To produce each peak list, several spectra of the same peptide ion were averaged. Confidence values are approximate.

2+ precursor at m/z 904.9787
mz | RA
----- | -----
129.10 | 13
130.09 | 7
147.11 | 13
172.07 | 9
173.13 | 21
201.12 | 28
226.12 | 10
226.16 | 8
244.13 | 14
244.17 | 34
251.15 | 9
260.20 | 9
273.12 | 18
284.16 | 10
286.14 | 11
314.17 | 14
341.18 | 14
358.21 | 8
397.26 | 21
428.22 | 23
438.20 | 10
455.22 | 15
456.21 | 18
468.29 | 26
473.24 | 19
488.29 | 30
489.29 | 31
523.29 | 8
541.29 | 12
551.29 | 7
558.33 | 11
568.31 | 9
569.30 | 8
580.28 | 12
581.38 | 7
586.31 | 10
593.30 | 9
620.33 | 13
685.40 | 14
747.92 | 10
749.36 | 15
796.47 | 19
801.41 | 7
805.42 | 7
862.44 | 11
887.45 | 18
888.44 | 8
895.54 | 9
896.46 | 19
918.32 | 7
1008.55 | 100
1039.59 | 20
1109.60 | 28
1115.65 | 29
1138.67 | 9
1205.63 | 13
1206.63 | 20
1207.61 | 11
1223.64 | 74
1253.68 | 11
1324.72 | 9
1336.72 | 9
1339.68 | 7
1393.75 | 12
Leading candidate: SLTNGINTPDSQIAHLK
Probability: 0.99
Calculated monoisotopic mass: 1807.9428 Da; Explained intensity: 54%; Stretches of unproven order: S1-L2, T3-N4, P9-D10, S11-Q12
Annotation: 129.10 [y1-H2O], 130.09 [y1-NH3], 147.11 [y1], 172.07 [NG internal], 173.13 [a2], 201.12 [b2], 251.15 [HL internal], 260.20 [y2], 273.12 [TNG internal], 284.16 [b3-H2O], 397.26 [y3], 455.22 [b5-H2O], 456.21 [b5-NH3], 468.29 [y4], 473.24 [b5], 558.33 [a6], 568.31 [b6-H2O], 569.30 [b6-NH3], 581.38 [y5], 586.31 [b6], 796.47 [y7], 801.41 [b8], 896.46 [parent-NH3^2], 1008.55 [y9], 1109.60 [y10], 1205.63 [y11-H2O], 1223.64 [y11], 1336.72 [y12], 1393.75 [y13]

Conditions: Organism of origin: Escherichia coli. Precursors were fragmented using HCD.